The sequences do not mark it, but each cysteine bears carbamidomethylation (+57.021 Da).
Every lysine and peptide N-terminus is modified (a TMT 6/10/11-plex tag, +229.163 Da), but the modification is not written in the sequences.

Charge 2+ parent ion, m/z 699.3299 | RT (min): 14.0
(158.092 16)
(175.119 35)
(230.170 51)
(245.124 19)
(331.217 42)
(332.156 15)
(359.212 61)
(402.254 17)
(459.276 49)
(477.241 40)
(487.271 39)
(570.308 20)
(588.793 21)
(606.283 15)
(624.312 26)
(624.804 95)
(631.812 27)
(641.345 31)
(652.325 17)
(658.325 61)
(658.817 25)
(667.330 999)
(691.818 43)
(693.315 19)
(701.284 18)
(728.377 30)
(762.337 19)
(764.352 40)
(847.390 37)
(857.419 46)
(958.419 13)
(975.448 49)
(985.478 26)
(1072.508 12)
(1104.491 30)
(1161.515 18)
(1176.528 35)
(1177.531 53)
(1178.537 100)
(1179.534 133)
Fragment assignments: y1 175.119 | y4 477.241 | y5 606.283 | y6 693.315 | y7 764.352 | b1 359.212 | b2 487.271 | y1-NH3 158.092 | y2-NH3 245.124 | y3-NH3 332.156 | y8-CH4SO 847.390 | y9-CH4SO 975.448 | b3-CH4SO 570.308 | b4-CH4SO 641.345 | b5-CH4SO 728.377 | b6-CH4SO 857.419 | b7-CH4SO 985.478 | b8-CH4SO 1072.508 | a1 331.217 | a2 459.276 | p-CH4SO^2+ 667.330 | intact tag 230.170
Hits:
1) EQM[Oxidation]ASEQSSR | 99%
PTMs: oxidation on M3
Chemical formula: C51[13C]4H93N16[15N]O23S
Mass error: -0.2 ppm
Backbone bonds with an ion: 7 of 9
Protein's organism: Rattus norvegicus

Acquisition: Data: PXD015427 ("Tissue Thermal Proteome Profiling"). In terms of species, the sample is from Rattus norvegicus. The digesting enzyme was trypsin. MS2 spectra: HCD, acquired on Q Exactive.